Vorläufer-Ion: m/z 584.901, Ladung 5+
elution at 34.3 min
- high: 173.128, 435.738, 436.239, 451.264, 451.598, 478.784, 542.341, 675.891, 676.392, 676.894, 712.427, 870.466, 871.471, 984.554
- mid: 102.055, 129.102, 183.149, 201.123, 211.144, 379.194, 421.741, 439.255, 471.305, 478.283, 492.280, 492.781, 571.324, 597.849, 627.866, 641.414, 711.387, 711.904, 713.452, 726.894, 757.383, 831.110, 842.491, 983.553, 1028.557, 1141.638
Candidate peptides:
#1 TVNDSLARFDASVEHFKQTALDAEKK [weak]
Matched peaks: 102.055 Imm-E | 129.102 y(1)-18 | 173.128 a(2) | 201.123 b(2) | 831.110 y(22)^3+

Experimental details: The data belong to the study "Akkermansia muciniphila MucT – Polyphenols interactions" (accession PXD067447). This sample is of Akkermansia muciniphila ATCC BAA-835 origin. The sample: strain: MucT (ATCC BAA-835); material: cells; medium: basal medium; treatment: vehicle control; time: 12 h. The proteins were cleaved with trypsin. MS/MS on Orbitrap Exploris 480, fragmentation by HCD.